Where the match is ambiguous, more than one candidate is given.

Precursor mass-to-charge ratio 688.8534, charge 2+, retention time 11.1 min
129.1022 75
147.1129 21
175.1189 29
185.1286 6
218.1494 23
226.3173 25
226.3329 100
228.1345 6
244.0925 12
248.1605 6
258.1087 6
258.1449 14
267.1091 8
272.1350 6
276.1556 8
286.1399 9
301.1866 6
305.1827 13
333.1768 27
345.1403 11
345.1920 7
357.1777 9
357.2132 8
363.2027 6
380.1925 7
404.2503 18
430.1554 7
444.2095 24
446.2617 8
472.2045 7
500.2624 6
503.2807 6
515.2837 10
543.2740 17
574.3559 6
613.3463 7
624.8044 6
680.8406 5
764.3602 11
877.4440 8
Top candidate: KAYHLAC(+57.02)KEEK
Reliability: confident, 98%
PTMs: carbamidomethylation on C7 | Molecular formula: C60H97N17O18S | Calculated monoisotopic mass: 1375.6918 Da | Precursor error: +0.3 ppm | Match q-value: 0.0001 | Taxon: Rattus norvegicus
Peak identities:
129.1022	y1-H2O
147.1129	y1
258.1449	y2-H2O
276.1556	y2
345.1920	b3-H2O
363.2027	b3
500.2624	b4
515.2837	y4-H2O
613.3463	b5
624.8044	y10^2
764.3602	y6
877.4440	y7

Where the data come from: Sample species: Rattus norvegicus. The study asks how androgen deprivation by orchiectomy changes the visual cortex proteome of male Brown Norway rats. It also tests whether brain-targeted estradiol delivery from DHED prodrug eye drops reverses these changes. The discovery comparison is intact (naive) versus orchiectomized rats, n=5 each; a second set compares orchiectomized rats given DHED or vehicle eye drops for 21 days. Sample conditions: strain: Brown Norway; material: visual cortex. Protease used: trypsin. The mass spectrometer used for acquisition was Orbitrap Exploris 480.